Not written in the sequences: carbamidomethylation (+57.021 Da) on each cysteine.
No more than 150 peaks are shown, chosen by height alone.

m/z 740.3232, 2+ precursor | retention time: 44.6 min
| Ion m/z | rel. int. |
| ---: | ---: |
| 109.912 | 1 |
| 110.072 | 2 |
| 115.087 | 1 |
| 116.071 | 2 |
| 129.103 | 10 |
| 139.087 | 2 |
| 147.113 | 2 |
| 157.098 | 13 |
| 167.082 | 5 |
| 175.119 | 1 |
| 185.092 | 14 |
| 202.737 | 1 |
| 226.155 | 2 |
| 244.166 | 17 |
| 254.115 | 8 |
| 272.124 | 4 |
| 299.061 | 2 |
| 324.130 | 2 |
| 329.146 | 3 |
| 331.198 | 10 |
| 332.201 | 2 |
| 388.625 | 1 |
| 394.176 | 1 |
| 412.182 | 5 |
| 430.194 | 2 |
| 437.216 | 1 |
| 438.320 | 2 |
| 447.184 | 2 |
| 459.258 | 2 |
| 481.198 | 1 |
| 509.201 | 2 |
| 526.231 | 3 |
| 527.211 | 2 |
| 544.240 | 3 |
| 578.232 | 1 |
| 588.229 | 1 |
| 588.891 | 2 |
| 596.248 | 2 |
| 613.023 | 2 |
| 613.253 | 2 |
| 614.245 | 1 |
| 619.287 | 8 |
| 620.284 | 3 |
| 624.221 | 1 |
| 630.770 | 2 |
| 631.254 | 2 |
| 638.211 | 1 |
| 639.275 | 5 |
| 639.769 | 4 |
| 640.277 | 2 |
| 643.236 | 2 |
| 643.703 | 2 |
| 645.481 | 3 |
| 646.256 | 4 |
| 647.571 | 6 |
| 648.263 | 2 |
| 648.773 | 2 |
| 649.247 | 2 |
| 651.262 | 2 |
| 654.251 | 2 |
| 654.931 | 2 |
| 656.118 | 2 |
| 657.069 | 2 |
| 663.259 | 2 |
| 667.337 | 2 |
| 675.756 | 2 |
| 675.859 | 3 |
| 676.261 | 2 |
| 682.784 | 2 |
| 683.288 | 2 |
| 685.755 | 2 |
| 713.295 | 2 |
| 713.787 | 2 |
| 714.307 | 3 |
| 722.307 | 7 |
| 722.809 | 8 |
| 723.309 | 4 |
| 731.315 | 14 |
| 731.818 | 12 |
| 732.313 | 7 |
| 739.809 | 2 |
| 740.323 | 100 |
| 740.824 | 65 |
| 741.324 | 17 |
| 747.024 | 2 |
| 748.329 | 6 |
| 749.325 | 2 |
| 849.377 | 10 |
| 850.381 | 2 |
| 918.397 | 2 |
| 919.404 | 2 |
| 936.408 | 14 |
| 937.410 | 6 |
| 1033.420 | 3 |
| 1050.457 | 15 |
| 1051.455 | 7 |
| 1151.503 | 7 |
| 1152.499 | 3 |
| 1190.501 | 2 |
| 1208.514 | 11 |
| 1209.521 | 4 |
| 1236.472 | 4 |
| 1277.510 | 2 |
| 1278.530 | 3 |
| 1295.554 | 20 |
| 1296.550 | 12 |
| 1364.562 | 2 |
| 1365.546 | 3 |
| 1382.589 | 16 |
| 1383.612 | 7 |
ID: PSSGTNSTECQSPK, 99%
Mods: only the fixed ones | Calculated mass: 1478.6307 Da | Matched intensity: 78% | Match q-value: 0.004 | Source protein: 5'-3' exoribonuclease 1 (XRN1, P22147) | Position in protein: 1499-1512 | Species: Saccharomyces cerevisiae
Labelled peaks:
147.113: y1 +K
244.166: y2 +P
331.198: y3 +S
459.258: y4 +Q
619.287: y5 +C
748.329: y6 +E
849.377: y7 +T
936.408: y8 +S
1050.457: y9 +N
1151.503: y10 +T
1208.514: y11 +G
1295.554: y12 +S
1382.589: y13 +S
185.092: b2 +PS
272.124: b3 +S
329.146: b4 +G
430.194: b5 +T
544.240: b6 +N
1236.472: b12
129.103: y1-H2O
226.155: y2-H2O
918.397: y8-H2O
1033.420: y9-NH3
1190.501: y11-H2O
596.248: y11-NH3 2+
1278.530: y12-NH3
639.275: y12-H2O 2+
683.288: y13-NH3 2+
167.082: b2-H2O
254.115: b3-H2O
412.182: b5-H2O
526.231: b6-H2O
527.211: b6-NH3
613.253: b7-H2O
614.245: b7-NH3
714.307: b8-H2O
157.098: a2
731.315: parent-H2O 2+
740.323: parent 2+
332.201: y3 isotope
731.818: parent-H2O 2+ isotope
732.313: parent-H2O 2+ 2nd isotope
740.824: parent 2+ isotope
741.324: parent 2+ 2nd isotope
850.381: y7 isotope
919.404: y8-H2O isotope
937.410: y8 isotope
1051.455: y9 isotope
1152.499: y10 isotope
1209.521: y11 isotope
1296.550: y12 isotope

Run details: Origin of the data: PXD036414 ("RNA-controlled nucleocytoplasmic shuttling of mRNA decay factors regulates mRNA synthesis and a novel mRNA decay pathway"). Sample species: Saccharomyces cerevisiae. Conditions of this sample: treatment: anti-FLAG pull-down (bait Xrn1-FLAG); extract: SDS-PAGE in-gel tryptic digest. For digestion, trypsin was used. How were the spectra acquired? On Q Exactive, using HCD.